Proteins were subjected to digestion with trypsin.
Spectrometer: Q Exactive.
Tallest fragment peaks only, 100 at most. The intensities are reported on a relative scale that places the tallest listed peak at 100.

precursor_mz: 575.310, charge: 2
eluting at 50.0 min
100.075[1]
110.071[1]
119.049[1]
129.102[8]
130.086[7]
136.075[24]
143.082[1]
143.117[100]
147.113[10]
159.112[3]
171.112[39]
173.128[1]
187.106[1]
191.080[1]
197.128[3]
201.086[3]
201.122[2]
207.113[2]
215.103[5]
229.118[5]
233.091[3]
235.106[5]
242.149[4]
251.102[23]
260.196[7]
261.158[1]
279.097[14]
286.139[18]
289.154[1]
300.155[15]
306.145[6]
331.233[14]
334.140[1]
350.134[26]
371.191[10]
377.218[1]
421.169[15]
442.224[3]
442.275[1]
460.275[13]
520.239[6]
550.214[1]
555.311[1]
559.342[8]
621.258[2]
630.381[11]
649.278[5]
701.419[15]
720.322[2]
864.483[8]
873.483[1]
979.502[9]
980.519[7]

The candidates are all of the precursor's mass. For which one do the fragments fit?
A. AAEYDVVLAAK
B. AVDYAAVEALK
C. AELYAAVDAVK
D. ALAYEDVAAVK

B fits best. How many b and y ions does each candidate match? 4 for A, 12 for B, 2 for C and 1 for D.

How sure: firm
Fragment assignments: y1 (147.113), y2 (260.196), y3 (331.233), y4 (460.275), y5 (559.342), y6 (630.381), y7 (701.419), y8 (864.483), y9 (979.502), b2 (171.112), b3 (286.139), b5 (520.239), y1-H2O (129.102), y1-NH3 (130.086), a2 (143.117), internal AA (143.082), internal VD-CO (187.106), internal EA (201.086), internal VE-CO (201.122), internal YA-CO (207.113), internal VD (215.103), internal VE (229.118), internal YA (235.106), internal AAV (242.149), internal DY-CO (251.102), internal DY (279.097), internal AVE (300.155), internal YAA (306.145), internal DYA (350.134), internal AAVE (371.191), internal DYAA (421.169), Imm-Y (136.075)